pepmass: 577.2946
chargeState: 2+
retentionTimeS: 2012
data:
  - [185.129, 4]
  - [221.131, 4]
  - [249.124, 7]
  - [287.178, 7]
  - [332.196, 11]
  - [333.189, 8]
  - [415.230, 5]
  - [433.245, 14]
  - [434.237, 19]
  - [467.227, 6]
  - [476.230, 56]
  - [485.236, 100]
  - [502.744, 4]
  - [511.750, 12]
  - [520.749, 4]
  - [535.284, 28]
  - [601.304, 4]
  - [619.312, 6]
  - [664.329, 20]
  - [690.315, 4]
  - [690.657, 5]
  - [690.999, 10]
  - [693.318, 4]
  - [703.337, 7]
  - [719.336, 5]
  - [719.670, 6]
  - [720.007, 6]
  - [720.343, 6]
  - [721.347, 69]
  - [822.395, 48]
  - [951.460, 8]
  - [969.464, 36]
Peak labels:
485.236: y9++
721.347: y7
476.230: y9-H2O++
822.395: y8
969.464: y9
535.284: y5
664.329: y6
434.237: y4
433.245: b4
511.750: y10-H2O++
332.196: b3
951.460: y9-H2O
703.337: y7-H2O
249.124: FT internal
619.312: b6
415.230: b4-H2O
601.304: b6-H2O
221.131: FT-CO internal
520.749: y10++
185.129: b2
Rank 1: IAFTGETSTGR(me)
Probability correct: 75%

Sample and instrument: Proteins were proteolysed with trypsin. Spectra were recorded on Orbitrap Fusion Lumos using CID fragmentation.